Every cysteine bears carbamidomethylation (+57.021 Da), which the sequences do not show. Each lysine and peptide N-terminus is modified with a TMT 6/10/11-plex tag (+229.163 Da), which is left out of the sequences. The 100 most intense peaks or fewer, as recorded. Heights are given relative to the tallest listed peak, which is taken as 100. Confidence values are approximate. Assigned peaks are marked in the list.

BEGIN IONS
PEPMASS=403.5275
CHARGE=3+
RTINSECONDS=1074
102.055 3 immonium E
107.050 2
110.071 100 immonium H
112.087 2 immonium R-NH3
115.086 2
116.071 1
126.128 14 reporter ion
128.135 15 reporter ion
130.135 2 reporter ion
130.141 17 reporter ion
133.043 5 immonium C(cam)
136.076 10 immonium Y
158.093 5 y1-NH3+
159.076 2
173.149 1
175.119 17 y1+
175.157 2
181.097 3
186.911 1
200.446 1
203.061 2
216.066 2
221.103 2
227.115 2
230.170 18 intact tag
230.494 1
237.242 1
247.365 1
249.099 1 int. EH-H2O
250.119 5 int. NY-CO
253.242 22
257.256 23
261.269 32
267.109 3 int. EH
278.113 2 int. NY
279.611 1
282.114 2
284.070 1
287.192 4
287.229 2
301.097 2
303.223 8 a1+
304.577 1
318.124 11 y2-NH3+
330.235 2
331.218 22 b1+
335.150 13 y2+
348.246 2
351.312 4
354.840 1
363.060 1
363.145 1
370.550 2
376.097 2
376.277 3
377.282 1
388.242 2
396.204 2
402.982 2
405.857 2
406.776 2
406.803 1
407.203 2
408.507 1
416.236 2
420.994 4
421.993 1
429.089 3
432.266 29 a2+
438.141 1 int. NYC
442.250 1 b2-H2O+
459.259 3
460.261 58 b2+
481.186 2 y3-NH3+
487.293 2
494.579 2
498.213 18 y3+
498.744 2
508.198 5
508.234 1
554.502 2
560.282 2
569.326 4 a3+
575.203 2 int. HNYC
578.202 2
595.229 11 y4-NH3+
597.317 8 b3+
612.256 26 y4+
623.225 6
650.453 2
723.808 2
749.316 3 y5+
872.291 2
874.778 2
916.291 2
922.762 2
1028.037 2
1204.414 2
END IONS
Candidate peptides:
  TEHNYCR [99%]
Precursor neutral mass: 1207.561 Da
Order not shown by the fragments: none

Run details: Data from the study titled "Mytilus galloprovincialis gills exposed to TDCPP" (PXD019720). The sample analysed here came from Mytilus galloprovincialis. Sample details: run type: fraction series; material: gills; mixed conditions: control, solvent control (acetone) and TDCPP 10 µg/L at 7 and 28 days; extract: high pH reversed-phase peptide fraction; fraction: fraction 4. Digestion was done with trypsin. Instrument for these spectra: LTQ Orbitrap Elite.